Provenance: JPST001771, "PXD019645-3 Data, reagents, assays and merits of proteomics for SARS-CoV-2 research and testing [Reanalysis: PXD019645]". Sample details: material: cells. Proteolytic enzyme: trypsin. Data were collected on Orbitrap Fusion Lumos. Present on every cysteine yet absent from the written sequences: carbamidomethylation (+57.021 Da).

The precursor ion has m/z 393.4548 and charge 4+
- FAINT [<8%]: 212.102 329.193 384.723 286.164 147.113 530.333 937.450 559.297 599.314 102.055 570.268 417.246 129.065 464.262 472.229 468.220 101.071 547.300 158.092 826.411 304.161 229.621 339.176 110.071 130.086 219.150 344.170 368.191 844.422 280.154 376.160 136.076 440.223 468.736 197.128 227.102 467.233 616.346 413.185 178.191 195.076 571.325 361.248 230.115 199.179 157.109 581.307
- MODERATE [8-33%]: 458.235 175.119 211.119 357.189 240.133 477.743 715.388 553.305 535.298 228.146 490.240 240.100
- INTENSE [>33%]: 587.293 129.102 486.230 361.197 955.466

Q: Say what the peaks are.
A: 587.29 = y4, 486.23 = b4, 361.20 = y2, 955.47 = y7-NH3, 458.24 = a4, 175.12 = y1, 211.12 = b2-NH3, 357.19 = b3, 477.74 = y7-H2O(2+), 715.39 = y5, 228.15 = b2, 490.24 = y3, 329.19 = a3, 599.31 = b5, 102.06 = immonium E, 570.27 = y4-NH3, 472.23 = y3-H2O, 468.22 = b4-H2O, 101.07 = immonium Q, 158.09 = y1-NH3, 339.18 = b3-H2O, 344.17 = y2-NH3, 844.42 = y6, 227.10 = internal PE, 413.19 = internal PEW, 157.11 = y1-H2O, 581.31 = b5-H2O

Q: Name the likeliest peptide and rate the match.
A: AREELQEKPEWR
Match confidence: very high

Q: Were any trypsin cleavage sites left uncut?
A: Missed cleavage count: 1; located after R2.